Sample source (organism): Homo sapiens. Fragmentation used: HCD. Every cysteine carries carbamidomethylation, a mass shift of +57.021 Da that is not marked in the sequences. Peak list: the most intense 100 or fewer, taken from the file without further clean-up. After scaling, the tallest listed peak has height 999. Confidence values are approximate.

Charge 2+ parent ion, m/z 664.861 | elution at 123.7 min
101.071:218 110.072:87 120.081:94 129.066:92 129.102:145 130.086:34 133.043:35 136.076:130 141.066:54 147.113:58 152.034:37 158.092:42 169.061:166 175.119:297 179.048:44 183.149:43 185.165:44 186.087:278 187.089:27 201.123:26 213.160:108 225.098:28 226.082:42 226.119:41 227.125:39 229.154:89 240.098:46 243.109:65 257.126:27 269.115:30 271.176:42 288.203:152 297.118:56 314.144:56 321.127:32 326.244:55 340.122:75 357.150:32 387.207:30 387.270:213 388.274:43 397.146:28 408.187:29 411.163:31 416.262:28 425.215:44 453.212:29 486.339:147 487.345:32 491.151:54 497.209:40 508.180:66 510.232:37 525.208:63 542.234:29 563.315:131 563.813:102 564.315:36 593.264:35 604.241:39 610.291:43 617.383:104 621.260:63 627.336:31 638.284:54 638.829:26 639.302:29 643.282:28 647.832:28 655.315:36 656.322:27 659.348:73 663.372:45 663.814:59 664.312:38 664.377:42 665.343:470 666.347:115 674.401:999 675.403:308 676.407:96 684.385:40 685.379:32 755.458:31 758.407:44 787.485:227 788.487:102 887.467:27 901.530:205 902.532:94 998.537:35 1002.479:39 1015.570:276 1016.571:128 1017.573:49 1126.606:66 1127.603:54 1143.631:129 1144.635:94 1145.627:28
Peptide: GQQNNIGMVVIR
ID confidence: 0.99
Modified residues: none | Calculated mass: 1327.7031 Da | Bonds covered: 10 of 11 | Protein match: Small nuclear ribonucleoprotein G (SNRPG, P62308) | Residues: 52-63 | Neutral mass: 1327.707 Da
What each peak is: 175.119 [y1 +R], 288.203 [y2 +I], 387.270 [y3 +V], 486.339 [y4 +V], 617.383 [y5 +M], 674.401 [y6 +G], 787.485 [y7 +I], 901.530 [y8 +N], 1015.570 [y9 +N], 1143.631 [y10 +Q], 186.087 [b2 +GQ], 314.144 [b3 +Q], 542.234 [b5 +NN], 655.315 [b6 +I], 271.176 [y2-NH3], 998.537 [y9-NH3], 1126.606 [y10-NH3], 169.061 [b2-NH3], 297.118 [b3-NH3], 411.163 [b4-NH3], 525.208 [b5-NH3], 638.284 [b6-NH3], 158.092 [a2], 185.165 [internal-VI-CO], 213.160 [internal-VI], 243.109 [internal-QN], 257.126 [internal-QQ], 357.150 [internal-QNN], 387.207 [internal-GMVV], 101.071 [Imm-Q], 187.089 [b2 isotope], 388.274 [y3 isotope], 487.345 [y4 isotope], 656.322 [b6 isotope], 675.403 [y6 isotope], 676.407 [y6 2nd isotope], 788.487 [y7 isotope], 902.532 [y8 isotope], 1016.571 [y9 isotope], 1017.573 [y9 2nd isotope], 1127.603 [y10-NH3 isotope], 1144.635 [y10 isotope]